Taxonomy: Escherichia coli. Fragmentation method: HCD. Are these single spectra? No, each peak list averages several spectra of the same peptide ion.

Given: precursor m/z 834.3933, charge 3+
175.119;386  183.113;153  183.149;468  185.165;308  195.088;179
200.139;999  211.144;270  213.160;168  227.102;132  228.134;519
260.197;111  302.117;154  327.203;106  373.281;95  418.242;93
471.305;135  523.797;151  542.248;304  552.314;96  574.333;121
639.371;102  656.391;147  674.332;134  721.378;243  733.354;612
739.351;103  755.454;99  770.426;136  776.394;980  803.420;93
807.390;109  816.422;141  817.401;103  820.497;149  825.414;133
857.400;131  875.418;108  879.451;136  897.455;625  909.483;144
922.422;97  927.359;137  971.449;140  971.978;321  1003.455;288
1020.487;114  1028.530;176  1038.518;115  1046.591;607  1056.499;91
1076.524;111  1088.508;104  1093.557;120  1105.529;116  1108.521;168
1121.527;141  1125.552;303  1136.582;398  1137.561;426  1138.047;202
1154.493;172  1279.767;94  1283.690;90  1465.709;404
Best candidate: GVEPIYETM(ox)PGWSESTFGVKDR - 99%
PTMs: oxidation on M9
Backbone bonds with an ion: 10 of 21
Protein: Adenylosuccinate synthetase (purA, P0A7D4)
Organism: Escherichia coli
Order not fixed by the main ion series: G1-E3, P4-I5, Y6-E7, T8-M9, P10-W12, S15-F17, G18-V19, K20-D21
Ion assignments: 175.12 (y1), 302.12 (int(M(ox)PG)), 418.24 (y3), 574.33 (y5), 733.35 (y13^2), 739.35 (y19^3), 857.40 (y15^2), 909.48 (y8), 971.45 (y17-CH4SO^2), 1003.46 (y17^2), 1038.52 (y9), 1076.52 (y19-CH4SO^2), 1108.52 (y19^2), 1125.55 (y10), 1465.71 (y13)